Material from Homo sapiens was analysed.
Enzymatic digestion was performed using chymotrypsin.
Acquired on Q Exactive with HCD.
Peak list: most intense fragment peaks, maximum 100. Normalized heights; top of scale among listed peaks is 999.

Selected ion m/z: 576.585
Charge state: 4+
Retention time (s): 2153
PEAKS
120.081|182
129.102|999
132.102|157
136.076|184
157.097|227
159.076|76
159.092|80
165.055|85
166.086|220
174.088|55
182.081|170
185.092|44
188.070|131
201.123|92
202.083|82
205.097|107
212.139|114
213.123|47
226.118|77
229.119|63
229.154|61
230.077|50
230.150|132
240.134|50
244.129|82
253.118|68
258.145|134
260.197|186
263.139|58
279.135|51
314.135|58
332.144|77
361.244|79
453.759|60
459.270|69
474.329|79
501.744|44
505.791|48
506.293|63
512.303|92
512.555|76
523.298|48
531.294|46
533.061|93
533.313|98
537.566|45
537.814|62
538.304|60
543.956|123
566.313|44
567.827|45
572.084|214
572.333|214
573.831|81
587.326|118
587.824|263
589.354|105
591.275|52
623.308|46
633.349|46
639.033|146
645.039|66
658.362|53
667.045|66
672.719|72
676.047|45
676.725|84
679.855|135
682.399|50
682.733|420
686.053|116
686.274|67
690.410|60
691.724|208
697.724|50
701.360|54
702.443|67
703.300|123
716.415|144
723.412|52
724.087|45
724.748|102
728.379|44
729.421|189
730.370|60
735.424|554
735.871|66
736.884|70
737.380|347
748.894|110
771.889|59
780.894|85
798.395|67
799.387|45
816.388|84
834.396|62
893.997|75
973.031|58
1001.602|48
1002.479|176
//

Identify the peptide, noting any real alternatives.
1. VGTPGRIKDHIQNGKLDLTKL, probability 0.99

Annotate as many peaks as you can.
129.102: a2, 132.102: y1, 157.097: b2, 229.154: y4-NH3++, 230.150: a3, 240.134: b3-H2O, 258.145: b3, 260.197: y2, 361.244: y3, 453.759: b9-H2O++, 474.329: y4, 512.303: y18++++, 512.555: y18++++ isotope, 531.294: b10++, 537.566: y19++++, 537.814: y19++++ isotope, 572.084: parent-H2O++++, 572.333: b16+++, 589.354: y5, 682.733: y18+++, 690.410: y12++, 702.443: y6, 716.415: y19+++, 724.748: b20+++, 735.424: y20+++, 1001.602: y9